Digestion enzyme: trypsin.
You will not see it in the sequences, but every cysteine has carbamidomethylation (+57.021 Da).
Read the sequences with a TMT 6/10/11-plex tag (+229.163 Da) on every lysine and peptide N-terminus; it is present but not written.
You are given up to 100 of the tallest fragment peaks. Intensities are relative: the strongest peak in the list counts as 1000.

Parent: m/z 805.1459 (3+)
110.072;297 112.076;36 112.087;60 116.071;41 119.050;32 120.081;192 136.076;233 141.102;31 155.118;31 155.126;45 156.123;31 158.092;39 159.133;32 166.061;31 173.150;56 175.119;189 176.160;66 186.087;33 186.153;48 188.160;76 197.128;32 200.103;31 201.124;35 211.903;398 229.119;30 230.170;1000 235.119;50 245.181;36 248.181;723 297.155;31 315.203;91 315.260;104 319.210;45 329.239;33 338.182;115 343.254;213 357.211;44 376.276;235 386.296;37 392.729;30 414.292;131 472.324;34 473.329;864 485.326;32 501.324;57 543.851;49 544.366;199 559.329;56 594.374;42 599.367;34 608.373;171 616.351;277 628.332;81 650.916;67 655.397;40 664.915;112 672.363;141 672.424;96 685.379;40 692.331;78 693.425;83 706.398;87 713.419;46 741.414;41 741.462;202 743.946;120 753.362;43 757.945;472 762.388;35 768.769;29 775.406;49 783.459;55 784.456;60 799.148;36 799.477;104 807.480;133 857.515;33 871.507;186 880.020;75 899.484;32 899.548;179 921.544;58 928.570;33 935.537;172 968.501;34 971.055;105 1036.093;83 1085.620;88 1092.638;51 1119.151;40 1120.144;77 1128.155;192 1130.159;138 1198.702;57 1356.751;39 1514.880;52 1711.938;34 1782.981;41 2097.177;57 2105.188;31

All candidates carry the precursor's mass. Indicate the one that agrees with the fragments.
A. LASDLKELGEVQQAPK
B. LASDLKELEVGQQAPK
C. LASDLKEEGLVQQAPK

Answer: A (LASDLKELGEVQQAPK). Count the b and y ions that match: 22 for A, 20 for B and 19 for C.

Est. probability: 99%
Fragment assignments: int(QA) 200.103, int(DL-CO) 201.124, int(DL) 229.119, whole tag 230.170, int(QAP) 297.155, a(1) 315.260, b(1) 343.254, y(1) 376.276, a(2) 386.296, b(2) 414.292, y(2) 473.329, b(3) 501.324, b(6) 2+ 543.851, y(3) 544.366, b(7)-H2O 2+ 599.367, b(7) 2+ 608.373, b(4) 616.351, y(4)-NH3 655.397, b(8) 2+ 664.915, y(4) 672.424, b(9) 2+ 693.425, b(10) 2+ 757.945, y(5)-NH3 783.459, prec-H2O 3+ 799.148, prec-NH3 3+ 799.477, b(11) 2+ 807.480, b(12) 2+ 871.507, y(6) 899.548, b(13) 2+ 935.537, b(14) 2+ 971.055, y(15) 2+ 1036.093, y(8) 1085.620, y(9) 1198.702, b(10) 1514.880